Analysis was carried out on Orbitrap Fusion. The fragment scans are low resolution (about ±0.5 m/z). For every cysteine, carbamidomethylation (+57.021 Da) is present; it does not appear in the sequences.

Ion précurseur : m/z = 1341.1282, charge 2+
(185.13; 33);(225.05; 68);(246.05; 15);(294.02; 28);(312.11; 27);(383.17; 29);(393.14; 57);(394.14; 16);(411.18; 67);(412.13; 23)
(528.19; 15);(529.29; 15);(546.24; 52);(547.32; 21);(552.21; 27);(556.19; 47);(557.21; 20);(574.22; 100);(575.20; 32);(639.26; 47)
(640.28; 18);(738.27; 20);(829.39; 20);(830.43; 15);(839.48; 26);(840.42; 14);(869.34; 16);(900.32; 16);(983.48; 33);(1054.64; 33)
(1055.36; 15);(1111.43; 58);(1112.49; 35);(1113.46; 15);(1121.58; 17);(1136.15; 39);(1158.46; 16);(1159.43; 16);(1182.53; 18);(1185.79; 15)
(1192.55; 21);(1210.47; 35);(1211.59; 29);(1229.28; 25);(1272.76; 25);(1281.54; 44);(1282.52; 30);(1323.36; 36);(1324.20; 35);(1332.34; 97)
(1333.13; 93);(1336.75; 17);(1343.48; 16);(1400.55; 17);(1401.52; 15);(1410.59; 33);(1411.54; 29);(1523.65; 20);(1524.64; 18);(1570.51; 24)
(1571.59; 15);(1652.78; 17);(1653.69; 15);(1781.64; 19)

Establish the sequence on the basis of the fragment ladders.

At charge 2+, a precursor m/z of 1341.1282 gives a neutral mass of 2680.242 Da.

From a start of water plus a proton (19.018), the y ions read from the C-terminal end:
y(n) 185.13: +166.11 = residues not identified by this step
y(n) 552.21: +367.08 = residues not identified by this step
y(n) 639.26: +87.05 = S
y(n) 738.27: +99.01 = V
y(n) 869.34: +131.07 = M
y(n) 983.48: +114.14 = N
y(n) 1111.43: +127.95 = K/Q
y(n) 1210.47: +99.04 = V
y(n) 1281.54: +71.07 = A
y(n) 1410.59: +129.05 = E
y(n) 1523.65: +113.06 = L/I
y(n) 1652.78: +129.13 = E
From the final y ion to the full peptide (MH+): 1028.47 = residues not identified by this step

The b ladder begins at 1.007 (a proton) and is read from the N-terminus:
b2 225.05: +224.04 = maybe H + S; order not shown
b3 312.11: +87.06 = S
b4 411.18: +99.07 = V
b5 574.22: +163.04 = Y
b(n) 900.32: +326.10 = a mass that would fit Y + Y
b(n) 1158.46: +258.14 = a mass that would fit E + E
b(n) 1400.55: +242.09 = maybe E + L/I, or K/Q + N; order not shown

Across the two ladders, b 900.32 to the complement of y 1652.78: 129.16 = E

Together the steps give (224.04 Da)SVY(326.10 Da)EELEAV(K/Q)NMVS(367.08 Da)(166.11 Da), with each open stretch written as its mass. Mass does not tell L from I, so L stands for either.

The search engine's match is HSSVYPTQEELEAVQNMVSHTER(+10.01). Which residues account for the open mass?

HS accounts for the 224.04 gap (calc. 224.091).
PTQ accounts for the 326.10 gap (calc. 326.159).
HTE accounts for the 367.08 gap (calc. 367.149).
R(+10.01) accounts for the 166.11 gap (calc. 166.109).
Calculated mass 2680.243 Da; observed 2680.242 Da.

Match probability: 99%
Fragment ions:
y1	185.13
b2	225.05
b3-H2O	294.02
b3	312.11
a4	383.17
b4-H2O	393.14
b4-H2O 13C	394.14
b4	411.18
b4 13C	412.13
a5	546.24
y4	552.21
b5-H2O	556.19
b5-H2O 13C	557.21
b5	574.22
b5 13C	575.20
y5	639.26
y5 13C	640.28
y6	738.27
y7	869.34
b8	900.32
y8	983.48
y18++	1054.64
y9	1111.43
y9 13C	1112.49
y19++	1136.15
b10	1158.46
y20++	1185.79
y10-H2O	1192.55
y10	1210.47
y10 13C	1211.59
y21++	1229.28
y22++	1272.76
y11	1281.54
y11 13C	1282.52
p-H2O++	1332.34
b12	1400.55
b12 13C	1401.52
y12	1410.59
y12 13C	1411.54
y13	1523.65
y13 13C	1524.64
y14	1652.78
y14 13C	1653.69